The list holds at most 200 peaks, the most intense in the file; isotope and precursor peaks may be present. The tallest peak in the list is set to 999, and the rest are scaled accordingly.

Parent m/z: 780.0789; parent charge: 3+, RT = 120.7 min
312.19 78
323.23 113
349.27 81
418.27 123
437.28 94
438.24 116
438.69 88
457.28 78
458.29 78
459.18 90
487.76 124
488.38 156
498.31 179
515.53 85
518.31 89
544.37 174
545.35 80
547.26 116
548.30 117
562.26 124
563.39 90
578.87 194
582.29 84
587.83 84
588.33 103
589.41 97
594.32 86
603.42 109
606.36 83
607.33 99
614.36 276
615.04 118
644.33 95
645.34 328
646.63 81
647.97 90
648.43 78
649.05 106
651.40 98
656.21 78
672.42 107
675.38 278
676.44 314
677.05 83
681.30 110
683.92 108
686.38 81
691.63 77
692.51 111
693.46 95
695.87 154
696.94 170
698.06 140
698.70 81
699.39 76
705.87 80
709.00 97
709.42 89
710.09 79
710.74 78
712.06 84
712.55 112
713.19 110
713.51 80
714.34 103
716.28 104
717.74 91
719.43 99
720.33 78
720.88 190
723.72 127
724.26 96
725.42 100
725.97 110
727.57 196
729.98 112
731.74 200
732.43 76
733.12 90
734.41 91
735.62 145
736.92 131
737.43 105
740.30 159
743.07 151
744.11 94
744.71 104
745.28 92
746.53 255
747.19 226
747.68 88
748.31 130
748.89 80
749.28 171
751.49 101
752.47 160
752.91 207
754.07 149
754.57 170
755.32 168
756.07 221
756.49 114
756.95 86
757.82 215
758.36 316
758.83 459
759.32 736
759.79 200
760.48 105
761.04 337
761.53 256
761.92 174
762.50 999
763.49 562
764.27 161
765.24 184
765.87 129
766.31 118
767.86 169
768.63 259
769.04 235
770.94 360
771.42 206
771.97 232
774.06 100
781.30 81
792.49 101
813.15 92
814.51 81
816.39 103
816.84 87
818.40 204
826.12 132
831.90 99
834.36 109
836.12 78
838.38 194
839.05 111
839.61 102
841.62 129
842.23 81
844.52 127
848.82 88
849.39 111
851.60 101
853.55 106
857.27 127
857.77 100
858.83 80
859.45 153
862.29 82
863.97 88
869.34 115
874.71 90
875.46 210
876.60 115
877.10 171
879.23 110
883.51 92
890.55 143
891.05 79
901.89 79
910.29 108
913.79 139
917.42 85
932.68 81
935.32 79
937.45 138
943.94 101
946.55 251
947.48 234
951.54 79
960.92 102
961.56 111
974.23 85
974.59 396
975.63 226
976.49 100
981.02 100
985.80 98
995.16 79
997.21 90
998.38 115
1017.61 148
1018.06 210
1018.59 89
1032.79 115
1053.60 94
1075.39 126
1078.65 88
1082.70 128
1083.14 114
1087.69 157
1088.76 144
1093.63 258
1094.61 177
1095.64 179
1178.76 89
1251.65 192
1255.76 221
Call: [iTRAQ8plex]-LGNTQGVISAFSTIM[Oxidation]SVHR, 0.99
PTMs: an iTRAQ 8-plex tag on the N-terminus and oxidation on M15
Chemical formula: C94[13C]7H168N29[15N]O31S
Calculated monoisotopic mass: 2337.2418 Da
Mass error: -11.5 ppm
Matched intensity: 13%
Bonds covered: 12 of 18
Order not shown by the fragments: L1-G2, N3-Q5, S9-A10, S16-V17, H18-R19
Peak annotations:
b7	974.59
y14²⁺	761.04
y5	645.34
y6	758.36
y9	1093.63
y8	946.55
b7 isotope	975.63
b6 or y16²⁺	875.46
y11	1251.65
y4	498.31
y9 isotope	1094.61
b8	1087.69
y7	859.45
b1 or y11³⁺	418.27
y17²⁺	932.68
y2	312.19
b2-H2O	457.28
y13²⁺	732.43

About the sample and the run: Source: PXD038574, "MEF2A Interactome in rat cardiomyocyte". Species: Rattus norvegicus. Experimental condition: strain: Sprague Dawley; material: primary neonatal cardiomyocytes; treatment: anti-Flag immunoprecipitation; medium: DMEM/F12 with 10% fetal bovine serum; mixed conditions: 3 Flag-MEF2A transfected and 3 non-transfected control IPs. The proteins were cleaved with trypsin. These are CID spectra acquired on Orbitrap Fusion. Low-resolution MS/MS; allow 0.5 m/z on fragment masses.